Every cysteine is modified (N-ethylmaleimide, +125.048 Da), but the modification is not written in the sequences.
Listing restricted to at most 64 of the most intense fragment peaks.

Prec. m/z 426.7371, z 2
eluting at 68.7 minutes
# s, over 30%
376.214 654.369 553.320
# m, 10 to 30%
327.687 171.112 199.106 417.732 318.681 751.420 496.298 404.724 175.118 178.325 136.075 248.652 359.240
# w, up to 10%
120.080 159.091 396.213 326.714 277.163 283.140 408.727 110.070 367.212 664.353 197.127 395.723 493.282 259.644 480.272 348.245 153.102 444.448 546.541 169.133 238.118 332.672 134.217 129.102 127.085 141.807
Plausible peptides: {"TPTGHALR": "almost certain"}
Bonds covered: 7 of 7 | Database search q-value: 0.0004 | Peptide ends: one end was not made by the enzyme
Annotated peaks:
110.070 → imm(H)
171.112 → a2
175.118 → y1
199.106 → b2
248.652 → y4++
277.163 → y5++
283.140 → b6++
318.681 → y6-H2O++
327.687 → y6++
359.240 → y3
367.212 → y7-H2O++
376.214 → y7++
417.732 → parent-H2O++
496.298 → y4
553.320 → y5
654.369 → y6
751.420 → y7

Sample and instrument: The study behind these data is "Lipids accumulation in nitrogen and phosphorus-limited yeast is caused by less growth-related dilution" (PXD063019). Species in the dataset: Yarrowia lipolytica and Rhodotorula toruloides. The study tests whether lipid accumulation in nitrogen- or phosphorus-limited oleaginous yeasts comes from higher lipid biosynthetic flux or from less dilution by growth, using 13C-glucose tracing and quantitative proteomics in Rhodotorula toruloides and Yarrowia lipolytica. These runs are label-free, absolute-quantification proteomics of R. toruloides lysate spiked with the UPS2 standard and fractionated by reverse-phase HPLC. The proteins underwent trypsin digestion. The technique used to fragment the peptides was HCD.